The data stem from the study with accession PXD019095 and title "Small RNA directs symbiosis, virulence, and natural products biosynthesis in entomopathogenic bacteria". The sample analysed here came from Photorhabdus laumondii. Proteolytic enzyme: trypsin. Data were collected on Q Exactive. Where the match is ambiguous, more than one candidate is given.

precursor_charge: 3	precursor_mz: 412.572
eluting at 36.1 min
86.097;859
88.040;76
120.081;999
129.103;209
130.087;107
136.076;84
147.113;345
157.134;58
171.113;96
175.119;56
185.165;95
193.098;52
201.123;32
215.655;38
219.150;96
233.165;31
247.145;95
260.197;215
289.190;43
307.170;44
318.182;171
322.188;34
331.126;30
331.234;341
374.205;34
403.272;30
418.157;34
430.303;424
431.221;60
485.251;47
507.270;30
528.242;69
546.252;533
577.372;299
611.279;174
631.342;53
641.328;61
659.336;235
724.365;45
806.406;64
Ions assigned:
y1	147.11
y2	260.20
y3	331.23
y4	430.30
y4++	215.66
y5	577.37
y5++	289.19
b4	374.21
b5	431.22
b6	546.25
b7	659.34
b8	806.41
y1-H2O	129.10
y1-NH3	130.09
b6-H2O	528.24
b7-H2O	641.33
a7	631.34
internal VA	171.11
internal FV-CO	219.15
internal FV	247.15
internal FVA	318.18
internal SAGD	331.13
immonium L/I	86.10
immonium D	88.04
immonium F	120.08
Peptide call: KSSAGDLFVAIK (99%)
Modified residues: none | Formula: C56H94N14O17 | Theoretical neutral mass: 1234.6921 Da | Share of listed intensity explained: 87% | Bond coverage: 8 of 11 | Precursor neutral mass: 1234.694 Da | Residues the ladder does not order: K1-A4